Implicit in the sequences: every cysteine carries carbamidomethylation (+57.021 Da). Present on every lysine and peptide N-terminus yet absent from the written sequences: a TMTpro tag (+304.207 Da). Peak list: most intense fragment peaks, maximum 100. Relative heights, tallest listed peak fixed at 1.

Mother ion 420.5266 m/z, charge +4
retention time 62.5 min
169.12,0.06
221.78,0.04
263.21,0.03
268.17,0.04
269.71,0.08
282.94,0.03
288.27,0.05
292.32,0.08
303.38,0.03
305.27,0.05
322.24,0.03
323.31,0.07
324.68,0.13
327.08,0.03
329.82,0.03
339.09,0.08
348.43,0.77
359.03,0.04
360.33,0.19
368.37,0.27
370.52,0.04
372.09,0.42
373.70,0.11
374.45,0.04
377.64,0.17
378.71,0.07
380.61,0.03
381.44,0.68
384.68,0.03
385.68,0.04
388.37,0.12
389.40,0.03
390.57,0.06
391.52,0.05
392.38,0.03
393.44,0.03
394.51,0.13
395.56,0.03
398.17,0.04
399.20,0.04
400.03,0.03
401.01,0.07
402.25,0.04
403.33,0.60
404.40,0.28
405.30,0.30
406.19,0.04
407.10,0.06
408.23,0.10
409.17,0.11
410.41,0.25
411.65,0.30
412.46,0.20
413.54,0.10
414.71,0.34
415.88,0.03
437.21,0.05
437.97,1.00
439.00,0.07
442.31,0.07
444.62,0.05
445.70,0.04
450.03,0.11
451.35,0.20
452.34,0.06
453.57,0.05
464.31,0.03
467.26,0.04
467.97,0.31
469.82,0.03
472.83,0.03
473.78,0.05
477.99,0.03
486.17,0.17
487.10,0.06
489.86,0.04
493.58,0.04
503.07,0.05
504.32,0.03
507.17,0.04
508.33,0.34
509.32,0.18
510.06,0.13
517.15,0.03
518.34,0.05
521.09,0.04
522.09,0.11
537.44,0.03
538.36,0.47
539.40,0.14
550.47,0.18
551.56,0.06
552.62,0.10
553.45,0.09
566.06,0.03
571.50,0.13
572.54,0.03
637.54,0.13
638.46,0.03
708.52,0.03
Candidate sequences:
  HKPAVSK, probability 95%
Explained intensity: 37% | Bond coverage: 6 of 6 | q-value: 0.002 | Residues the ladder does not order: none
Assigned peaks:
451.35  y1 +K
538.36  y2 +S
269.71  y2++
637.54  y3 +V
708.52  y4 +A
403.33  y5++ +P
442.31  b1 +H
437.97  b2++ +K
522.09  b4++ +PA
348.43  b4+++
571.50  b5++ +V
381.44  b5+++
452.34  y1 M+1
539.40  y2 M+1
638.46  y3 M+1

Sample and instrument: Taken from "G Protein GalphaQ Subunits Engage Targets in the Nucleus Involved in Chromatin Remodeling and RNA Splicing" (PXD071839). Origin (species): Homo sapiens. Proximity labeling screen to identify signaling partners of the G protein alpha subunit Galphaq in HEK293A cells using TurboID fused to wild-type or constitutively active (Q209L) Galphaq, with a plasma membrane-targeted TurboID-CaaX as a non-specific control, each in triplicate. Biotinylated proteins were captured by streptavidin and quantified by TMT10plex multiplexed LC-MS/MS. Conditions of this sample: strain: HEK293A; material: cells; extract: streptavidin pulldown of biotinylated proteins; multiplexed conditions: Galphaq(Q209L)-TurboID, Galphaq(wild type)-TurboID, TurboID-CaaX control. Proteins were proteolysed with trypsin. The spectra come from Orbitrap Fusion, and fragmentation was by CID. Fragment tolerance: 0.5 m/z.